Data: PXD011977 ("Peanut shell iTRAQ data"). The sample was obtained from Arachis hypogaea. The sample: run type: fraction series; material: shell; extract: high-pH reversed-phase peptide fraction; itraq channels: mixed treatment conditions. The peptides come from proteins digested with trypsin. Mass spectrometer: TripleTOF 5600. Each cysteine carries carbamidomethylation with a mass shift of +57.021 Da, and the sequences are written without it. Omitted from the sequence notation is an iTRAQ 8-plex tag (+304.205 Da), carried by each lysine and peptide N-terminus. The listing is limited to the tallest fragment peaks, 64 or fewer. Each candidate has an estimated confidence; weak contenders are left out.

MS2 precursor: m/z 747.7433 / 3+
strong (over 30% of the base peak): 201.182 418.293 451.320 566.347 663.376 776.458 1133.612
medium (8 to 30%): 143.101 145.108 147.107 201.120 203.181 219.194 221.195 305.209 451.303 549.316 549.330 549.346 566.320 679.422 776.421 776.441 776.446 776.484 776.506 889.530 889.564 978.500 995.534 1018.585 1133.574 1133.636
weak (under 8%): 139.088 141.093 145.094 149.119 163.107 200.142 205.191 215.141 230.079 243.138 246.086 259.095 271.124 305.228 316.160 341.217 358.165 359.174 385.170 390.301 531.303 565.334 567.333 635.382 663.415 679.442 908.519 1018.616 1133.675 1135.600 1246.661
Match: LMNLLEDISDNIDK (99%)
Modifications: only the fixed ones
Chemical formula: C83[13C]14H165N23[15N]2O32S
Backbone bonds with an ion: 11 of 13
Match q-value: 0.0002
Protein match: N-acetyltransferase domain-containing protein (Ahy_A06g026486, A0A445CKL7)
Protein positions: 90-103
Protein's organism: Arachis hypogaea
Identified fragments: 451.32 y1 | 566.35 y2 | 679.42 y3 | 995.53 y6 | 418.29 b1 | 549.33 b2 | 663.38 b3 | 776.46 b4 | 889.56 b5 | 1018.59 b6 | 1133.61 b7 | 549.32 y2-NH3 | 776.45 y4-NH3 | 978.50 y6-NH3 | 390.30 a1 | 635.38 a3 | 341.22 internal-NLL | 359.17 internal-MNL | 305.21 tag ion